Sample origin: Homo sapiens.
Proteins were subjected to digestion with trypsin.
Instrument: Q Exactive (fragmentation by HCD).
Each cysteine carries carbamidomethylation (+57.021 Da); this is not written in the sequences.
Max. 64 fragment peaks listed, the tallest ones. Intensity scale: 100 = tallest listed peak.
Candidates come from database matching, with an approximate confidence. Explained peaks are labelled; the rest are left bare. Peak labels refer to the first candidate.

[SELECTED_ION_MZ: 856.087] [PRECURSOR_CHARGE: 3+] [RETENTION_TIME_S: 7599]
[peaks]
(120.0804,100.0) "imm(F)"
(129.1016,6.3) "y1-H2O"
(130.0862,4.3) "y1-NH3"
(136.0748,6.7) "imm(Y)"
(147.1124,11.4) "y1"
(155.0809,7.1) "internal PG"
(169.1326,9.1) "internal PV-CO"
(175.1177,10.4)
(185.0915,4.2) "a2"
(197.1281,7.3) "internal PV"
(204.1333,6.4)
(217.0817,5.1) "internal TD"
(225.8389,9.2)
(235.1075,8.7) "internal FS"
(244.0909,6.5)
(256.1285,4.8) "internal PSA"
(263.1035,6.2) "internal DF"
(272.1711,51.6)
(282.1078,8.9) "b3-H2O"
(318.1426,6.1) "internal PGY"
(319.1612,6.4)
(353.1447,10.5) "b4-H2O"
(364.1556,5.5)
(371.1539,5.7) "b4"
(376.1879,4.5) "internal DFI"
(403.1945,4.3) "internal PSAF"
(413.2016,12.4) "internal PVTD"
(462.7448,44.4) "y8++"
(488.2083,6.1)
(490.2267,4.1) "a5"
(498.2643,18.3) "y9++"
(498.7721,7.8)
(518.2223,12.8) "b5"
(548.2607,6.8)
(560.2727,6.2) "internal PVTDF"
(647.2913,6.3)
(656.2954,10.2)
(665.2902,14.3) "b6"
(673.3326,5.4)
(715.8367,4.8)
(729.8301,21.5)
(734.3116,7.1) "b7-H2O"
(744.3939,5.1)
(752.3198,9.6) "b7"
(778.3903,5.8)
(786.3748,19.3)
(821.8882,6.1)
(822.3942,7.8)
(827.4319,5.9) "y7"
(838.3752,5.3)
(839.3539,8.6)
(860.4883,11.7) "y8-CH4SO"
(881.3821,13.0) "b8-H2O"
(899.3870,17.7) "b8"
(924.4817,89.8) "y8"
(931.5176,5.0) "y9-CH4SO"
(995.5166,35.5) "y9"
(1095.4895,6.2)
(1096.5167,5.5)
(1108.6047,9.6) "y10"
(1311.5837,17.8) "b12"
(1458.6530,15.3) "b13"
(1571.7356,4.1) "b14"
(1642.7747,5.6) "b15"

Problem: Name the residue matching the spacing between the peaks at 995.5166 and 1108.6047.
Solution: Gap: 113.0881 | Match: leucine or isoleucine (L/I) | Residue mass: 113.0841

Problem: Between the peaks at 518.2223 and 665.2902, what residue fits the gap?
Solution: A gap of 147.0679 fits phenylalanine (F), residue mass 147.0684.

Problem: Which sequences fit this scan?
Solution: DPSAFFSFPVTDFIAPGYSM(ox)IIK (probable, 90%) / PDSAFFSFPVTDFIAPGYSM(ox)IIK (outside chance, 5%)
These differ by one swap of neighbours.

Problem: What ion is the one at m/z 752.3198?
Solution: At m/z 752.3198: b7, corresponding to the first 7 residues (DPSAFFS), charge 1+.